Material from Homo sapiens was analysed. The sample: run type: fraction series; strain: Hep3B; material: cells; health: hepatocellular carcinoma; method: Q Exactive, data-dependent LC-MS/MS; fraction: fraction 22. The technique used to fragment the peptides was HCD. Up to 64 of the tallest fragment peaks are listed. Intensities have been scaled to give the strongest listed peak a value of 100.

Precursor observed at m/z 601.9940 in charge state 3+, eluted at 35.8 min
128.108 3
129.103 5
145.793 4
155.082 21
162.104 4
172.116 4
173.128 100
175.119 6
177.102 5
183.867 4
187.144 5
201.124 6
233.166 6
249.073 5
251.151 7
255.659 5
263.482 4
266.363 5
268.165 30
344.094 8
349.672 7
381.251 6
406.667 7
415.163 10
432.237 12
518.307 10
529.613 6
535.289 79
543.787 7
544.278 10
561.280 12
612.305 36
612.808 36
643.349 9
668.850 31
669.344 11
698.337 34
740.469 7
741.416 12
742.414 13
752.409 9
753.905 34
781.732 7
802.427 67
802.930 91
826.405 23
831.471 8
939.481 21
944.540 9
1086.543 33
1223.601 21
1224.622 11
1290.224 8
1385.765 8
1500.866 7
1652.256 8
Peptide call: SLPGILHFLQHEWAR (confidence 0.65); alternatively SLPGILHFIQHEWAR (confidence 0.35)
The I/L forms fit the peaks equally well.
Annotation (top candidate): 175.12 = y1 | 432.24 = y3 | 561.28 = y4 | 698.34 = y5 | 349.67 = y5^2 | 826.41 = y6 | 939.48 = y7 | 1086.54 = y8 | 543.79 = y8^2 | 1223.60 = y9 | 612.31 = y9^2 | 668.85 = y10^2 | 753.91 = y12^2 | 802.43 = y13^2 | 535.29 = y13^3 | 201.12 = b2 | 173.13 = a2 | 155.08 = internal PG | 251.15 = internal LH | 268.17 = internal LPG | 381.25 = internal LPGI | 518.31 = internal PGILH | 612.81 = y9^2 13C | 802.93 = y13^2 13C